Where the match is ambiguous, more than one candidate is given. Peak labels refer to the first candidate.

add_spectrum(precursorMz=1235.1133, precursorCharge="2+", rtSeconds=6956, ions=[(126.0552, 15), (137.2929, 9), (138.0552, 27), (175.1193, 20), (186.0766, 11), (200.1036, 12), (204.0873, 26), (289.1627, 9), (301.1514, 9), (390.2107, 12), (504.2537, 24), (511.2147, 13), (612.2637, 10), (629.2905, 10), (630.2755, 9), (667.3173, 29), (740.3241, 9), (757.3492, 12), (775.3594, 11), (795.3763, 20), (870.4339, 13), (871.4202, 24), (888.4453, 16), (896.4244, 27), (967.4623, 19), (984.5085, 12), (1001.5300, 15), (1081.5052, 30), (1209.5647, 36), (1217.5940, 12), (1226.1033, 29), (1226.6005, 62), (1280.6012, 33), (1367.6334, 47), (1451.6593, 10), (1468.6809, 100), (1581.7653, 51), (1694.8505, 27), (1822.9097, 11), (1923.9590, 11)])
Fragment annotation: 175.1193 y1 | 200.1036 b2 | 289.1627 y2 | 301.1514 b3 | 390.2107 y3 | 504.2537 y4 | 629.2905 b7-H2O | 630.2755 b7-NH3 | 667.3173 y5 | 757.3492 b8-H2O | 775.3594 b8 | 795.3763 y6 | 870.4339 b9-H2O | 871.4202 b9-NH3 | 888.4453 b9 | 896.4244 y7 | 967.4623 y8 | 984.5085 b10-NH3 | 1001.5300 b10 | 1081.5052 y9 | 1209.5647 y10 | 1226.1033 precursor-H2O(2+) | 1226.6005 precursor-NH3(2+) | 1280.6012 y11 | 1367.6334 y12 | 1451.6593 y13-NH3 | 1468.6809 y13 | 1581.7653 y14 | 1694.8505 y15 | 1822.9097 y16 | 1923.9590 y17
First choice: QATSSATQLITSAQNATQYNTNR
Reliability: 0.99
Mods: none
Theoretical neutral mass: 2468.1892 Da
Matched intensity: 85%

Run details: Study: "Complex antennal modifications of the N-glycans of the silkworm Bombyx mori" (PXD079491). The sample comes from Bombyx mori. Silkworm proteins, HILIC-enriched and trypsin-digested in solution (or gel bands in-gel digested), run on an Ultimate 3000 nano-HPLC with PepMap precolumn and a Q Exactive HF by LC-MS/MS. The peptides result from digestion with trypsin. MS2 spectra: HCD, acquired on Q Exactive HF.